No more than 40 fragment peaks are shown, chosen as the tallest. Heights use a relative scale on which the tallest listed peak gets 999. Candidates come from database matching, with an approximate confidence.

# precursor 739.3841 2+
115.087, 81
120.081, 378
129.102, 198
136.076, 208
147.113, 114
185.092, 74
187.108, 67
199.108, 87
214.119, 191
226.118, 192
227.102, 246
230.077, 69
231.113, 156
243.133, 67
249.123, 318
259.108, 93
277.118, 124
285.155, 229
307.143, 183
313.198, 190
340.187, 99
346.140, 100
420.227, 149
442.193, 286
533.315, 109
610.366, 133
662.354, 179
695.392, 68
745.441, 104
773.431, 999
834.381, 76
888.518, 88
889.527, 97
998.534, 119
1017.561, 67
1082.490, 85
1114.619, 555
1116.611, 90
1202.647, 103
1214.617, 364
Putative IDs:
* EFSPELLEILC(+57.02)K	99%
Theoretical neutral mass: 1476.7534 Da; Matched intensity: 41%; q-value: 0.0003; Observed mass: 1476.754 Da; Order not shown by the fragments: E1-F2
Peak annotations: imm(F) (120.081) | y(1)-H2O (129.102) | y(1) (147.113) | a(2) (249.123) | b(2)-H2O (259.108) | b(2) (277.118) | y(2) (307.143) | int(PEL) (340.187) | b(3)-H2O (346.140) | y(3) (420.227) | y(4) (533.315) | y(5) (662.354) | int(PELLEI) (695.392) | y(7) (888.518) | y(7) M+1 (889.527) | y(8) (1017.561) | y(9) (1114.619)

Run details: Sample from Nematostella vectensis. Proteins were cut into peptides with trypsin. Measurements were performed with Q Exactive as the instrument. Multiply charged fragments may be listed at their singly charged m/z, since the data were charge-deconvoluted.